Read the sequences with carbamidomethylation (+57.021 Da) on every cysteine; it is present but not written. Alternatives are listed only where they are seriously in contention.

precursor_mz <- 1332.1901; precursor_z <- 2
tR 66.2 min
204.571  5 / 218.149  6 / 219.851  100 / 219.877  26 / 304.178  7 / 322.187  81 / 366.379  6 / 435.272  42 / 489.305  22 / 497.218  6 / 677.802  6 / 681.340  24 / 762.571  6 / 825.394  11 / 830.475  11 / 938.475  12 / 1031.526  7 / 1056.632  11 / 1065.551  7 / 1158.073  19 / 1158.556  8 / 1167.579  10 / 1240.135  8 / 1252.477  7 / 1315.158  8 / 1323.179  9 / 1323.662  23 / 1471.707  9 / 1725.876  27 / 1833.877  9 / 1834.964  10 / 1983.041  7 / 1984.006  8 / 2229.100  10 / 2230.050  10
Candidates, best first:
* ALHIMDSGIGMTHQDLINNLGTIAK | 90%
Modified residues: none
Formula: C114H191N33O36S2
Bond coverage: 10 of 24
Precursor neutral mass: 2662.366 Da
Interpreted peaks: y2 = 218.149, y5 = 489.305, y8 = 830.475, y10 = 1056.632, y16 = 1725.876, y19 = 1983.041, y21 = 2229.100, y23(2+) = 1240.135, b3 = 322.187, b4 = 435.272, b6 = 681.340, b8 = 825.394, b9 = 938.475, b17 = 1833.877, b3-H2O = 304.178, b22-H2O(2+) = 1158.073, b22-NH3(2+) = 1158.556, p-H2O(2+) = 1323.179, p-NH3(2+) = 1323.662, HIMD internal = 497.218

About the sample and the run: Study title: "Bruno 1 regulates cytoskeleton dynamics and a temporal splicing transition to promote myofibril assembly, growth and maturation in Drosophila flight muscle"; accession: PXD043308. The analysed material came from Drosophila melanogaster. Proteins were cut into peptides with trypsin. Instrument: Q Exactive HF (fragmentation by HCD).